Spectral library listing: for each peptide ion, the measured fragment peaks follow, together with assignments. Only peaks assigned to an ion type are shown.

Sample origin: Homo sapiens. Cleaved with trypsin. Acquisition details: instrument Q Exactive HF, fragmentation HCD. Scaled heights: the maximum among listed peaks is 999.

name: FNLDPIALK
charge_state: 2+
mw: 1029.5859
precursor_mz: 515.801
m_z: [84.081, 86.097, 120.081, 129.102, 130.086, 147.113, 157.134, 183.149, 185.129, 211.144, 234.124, 245.093, 260.197, 262.119, 282.182, 331.234, 385.250, 395.266, 397.207, 541.372, 656.402, 769.484, 883.527]
intensity: [122, 999, 761, 244, 69, 149, 150, 47, 57, 39, 37, 77, 94, 203, 76, 119, 27, 43, 40, 286, 67, 86, 39]
ion: ["Imm-K-NH3", "Imm-L/I", "Imm-F", "y1-H2O", "y1-NH3", "y1", "internal-IA-CO", "internal-PI-CO", "internal-IA", "internal-PI", "a2", "b2-NH3", "y2", "b2", "internal-PIA", "y3", "y7 2+", "internal-PIAL", "internal-DPIA", "y5", "y6", "y7", "y8"]
Conf.: 99%

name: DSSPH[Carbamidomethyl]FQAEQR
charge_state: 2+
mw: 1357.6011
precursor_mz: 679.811
m_z: [101.071, 110.072, 175.119, 185.056, 272.088, 292.141, 303.178, 486.737, 503.260, 535.263, 553.234, 578.778, 581.230, 622.293, 631.317, 670.807, 671.304, 728.300, 778.386, 972.466, 1056.439, 1069.519]
intensity: [85, 172, 422, 80, 125, 232, 366, 404, 140, 999, 135, 102, 265, 229, 444, 188, 258, 132, 802, 280, 141, 251]
ion: ["Imm-Q", "Imm-H", "y1", "b2-H2O", "b3-H2O", "internal-PH[Carbamidomethyl]", "y2", "y7 2+", "y4", "y8 2+", "a5", "y9 2+", "b5", "y10 2+", "y5", "prec-H2O 2+", "prec-H2O 2+ isotope", "b6", "y6", "y7", "b9", "y8"]
Conf.: 90%

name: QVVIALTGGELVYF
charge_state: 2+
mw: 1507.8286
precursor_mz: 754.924
m_z: [120.081, 136.076, 166.086, 187.144, 197.128, 200.139, 215.139, 228.134, 243.134, 327.203, 329.151, 345.143, 423.261, 440.287, 494.296, 511.330, 607.386, 624.416, 725.454, 839.498, 950.526, 968.544, 1081.621]
intensity: [513, 999, 135, 61, 71, 112, 64, 154, 55, 115, 417, 60, 58, 53, 101, 135, 49, 118, 69, 66, 89, 332, 83]
ion: ["Imm-F", "Imm-Y", "y1", "internal-LT-CO", "internal-LT-H2O", "a2", "internal-LT", "b2", "internal-EL", "b3", "y2", "internal-TGGE", "b4-NH3", "b4", "b5-NH3", "b5", "b6-NH3", "b6", "b7", "b9", "b10-H2O", "b10", "b11"]
Conf.: 99%